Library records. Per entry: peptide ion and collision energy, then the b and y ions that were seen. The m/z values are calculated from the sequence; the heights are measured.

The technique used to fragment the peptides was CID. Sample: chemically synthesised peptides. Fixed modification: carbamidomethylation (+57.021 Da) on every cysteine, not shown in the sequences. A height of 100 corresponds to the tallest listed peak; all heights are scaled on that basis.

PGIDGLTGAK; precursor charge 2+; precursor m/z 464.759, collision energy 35
147.113 4 y1
155.081 31 b2
218.150 2 y2
268.166 21 b3
275.171 10 y3
376.219 16 y4
383.193 74 b4
387.721 3 y8++
416.232 1 y9++
440.214 3 b5
489.303 6 y5
546.325 100 y6
553.298 6 b6
654.346 12 b7
661.352 99 y7
711.367 3 b8
774.436 56 y8
782.404 8 b9
831.457 86 y9

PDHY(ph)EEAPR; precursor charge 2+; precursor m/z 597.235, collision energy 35
175.119 2 y1
272.172 12 y2
343.209 17 y3
350.146 3 b3
472.251 9 y4
491.195 100 y7++
548.708 21 y8++
601.294 1 y5
722.218 4 b5
844.324 19 y6
851.261 12 b6
922.298 14 b7
981.383 8 y7
1019.351 2 b8
1096.410 1 y8

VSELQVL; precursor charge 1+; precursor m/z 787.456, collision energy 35
316.150 2 b3
359.229 4 y3
429.234 7 b4
472.313 2 y4
557.293 32 b5
601.356 1 y5
656.361 100 b6

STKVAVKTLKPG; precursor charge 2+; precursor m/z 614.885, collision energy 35
173.092 4 y2
301.187 7 y3
317.182 3 b3
371.745 2 y7++
408.253 2 b8++
414.271 3 y4
416.250 22 b4
456.797 3 y9++
464.795 2 b9++
487.287 10 b5
515.319 18 y5
520.845 27 y10++
528.842 100 b10++
571.369 10 y11++
577.369 14 b11++
586.356 27 b6
643.414 18 y6
714.451 11 b7
742.482 15 y7
813.519 34 y8
815.499 8 b8
912.588 21 y9
928.583 52 b9
1040.683 2 y10
1056.678 94 b10

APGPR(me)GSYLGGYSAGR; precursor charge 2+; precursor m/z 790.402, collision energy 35
232.140 2 y2
303.178 5 y3
323.171 2 b4
390.210 4 y4
400.706 3 b8++
472.235 1 y9++
485.759 2 b10++
493.288 8 b5
514.270 5 b11++
515.751 4 y10++
544.262 17 y11++
550.310 5 b6
553.273 6 y5
595.801 6 b12++
610.294 7 y6
629.320 3 y12++
637.342 5 b7
639.317 9 b13++
667.316 19 y7
674.836 5 b14++
677.847 24 y13++
703.347 6 b15++
706.357 47 y14++
754.884 24 y15++
780.400 51 y8
800.405 7 b8
913.489 14 b9
943.463 14 y9
970.510 9 b10
1027.532 10 b11
1030.495 15 y10
1087.517 100 y11
1190.595 18 b12
1277.627 8 b13
1348.664 8 b14
1405.686 26 b15

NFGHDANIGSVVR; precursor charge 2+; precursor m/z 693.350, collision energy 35
262.119 6 b2
274.187 4 y2
319.140 2 b3
373.256 6 y3
456.199 98 b4
460.288 10 y4
463.709 4 b9++
465.754 10 y9++
507.225 6 b10++
517.309 44 y5
534.283 60 y10++
562.794 83 y11++
571.226 40 b5
606.294 4 b12++
630.393 27 y6
636.328 67 y12++
642.263 15 b6
744.436 25 y7
756.306 12 b7
815.473 52 y8
869.390 17 b8
926.411 6 b9
930.500 100 y9
1013.444 2 b10
1067.559 17 y10
1112.512 4 b11
1124.581 23 y11
1211.580 15 b12

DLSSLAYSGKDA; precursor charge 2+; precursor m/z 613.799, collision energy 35
205.082 11 y2
229.118 9 b2
316.150 6 b3
333.177 5 y3
356.169 1 y7++
390.198 20 y4
403.182 2 b4
412.711 2 y8++
456.227 3 y9++
477.230 40 y5
499.743 9 y10++
511.761 3 b10++
516.266 17 b5
556.285 2 y11++
569.275 100 b11++
587.304 37 b6
640.294 48 y6
711.331 48 y7
750.367 24 b7
824.415 7 y8
837.399 18 b8
894.420 5 b9
911.447 13 y9
998.479 26 y10
1022.515 45 b10
1137.542 9 b11

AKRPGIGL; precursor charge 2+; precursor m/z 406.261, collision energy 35
132.102 10 y1
189.123 42 y2
200.139 13 b2
302.207 6 y3
312.203 39 b6++
340.714 65 b7++
356.240 98 b3
359.229 1 y4
370.742 32 y7++
453.293 1 b4
456.282 100 y5
510.315 11 b5
612.383 100 y6
623.399 90 b6
680.420 22 b7
740.478 3 y7

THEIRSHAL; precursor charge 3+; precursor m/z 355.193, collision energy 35
132.102 12 y1
203.139 12 y2
239.114 25 b2
292.169 3 y5++
319.174 2 b5++
340.198 18 y3
348.711 100 y6++
368.156 24 b3
413.233 42 y7++
427.230 2 y4
431.220 53 b7++
466.738 92 b8++
481.762 19 y8++
583.331 1 y5

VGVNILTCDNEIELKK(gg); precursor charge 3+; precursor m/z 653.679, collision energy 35
256.166 3 b3
261.156 9 y1
316.192 1 y4++
370.208 5 b4
372.734 7 y5++
389.251 6 y2
437.256 5 y6++
483.293 20 b5
494.277 12 y7++
502.335 14 y3
551.791 10 y8++
596.377 57 b6
631.377 69 y4
682.330 29 y10++
697.424 9 b7
738.872 100 y11++
744.461 27 y5
795.414 31 y12++
849.940 9 b15++
852.435 70 y13++
857.455 16 b8
873.504 12 y6
901.969 9 y14++
930.480 46 y15++
972.482 4 b9
987.547 4 y7
1086.525 4 b10
1102.574 3 y8
1215.567 12 b11
1363.652 2 y10

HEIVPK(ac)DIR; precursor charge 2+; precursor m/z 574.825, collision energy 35
175.119 4 y1
267.109 39 b2
288.203 76 y2
288.661 4 b5++
335.698 2 y5++
380.193 22 b3
403.230 2 y3
479.261 47 b4
506.295 1 y8++
670.388 71 y5
746.420 3 b6
769.457 53 y6
861.446 87 b7
882.541 100 y7
974.531 2 b8
1011.583 32 y8

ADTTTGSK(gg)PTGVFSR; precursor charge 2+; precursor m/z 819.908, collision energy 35
262.151 1 y2
409.219 13 y3
490.214 2 b5
503.277 1 y8++
508.288 2 y4
547.236 2 b6
565.309 7 y5
566.267 1 b11++
575.304 2 y10++
625.828 8 y11++
634.268 2 b7
666.357 2 y6
676.352 6 y12++
726.876 17 y13++
763.410 100 y7
784.389 2 y14++
876.406 17 b8
1005.548 12 y8
1074.506 2 b10
1092.580 8 y9
1131.528 2 b11
1149.601 24 y10
1230.596 8 b12
1250.649 6 y11
1377.664 2 b13
1464.697 1 b14

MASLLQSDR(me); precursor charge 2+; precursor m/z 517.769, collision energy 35
189.135 25 y1
203.085 21 b2
260.130 2 y4++
290.117 16 b3
304.162 15 y2
373.214 2 y6++
391.194 52 y3
403.201 22 b4
416.730 30 y7++
452.248 9 y8++
632.336 100 y5
644.344 25 b6
731.376 7 b7
745.420 30 y6
832.452 84 y7
846.403 14 b8
903.489 12 y8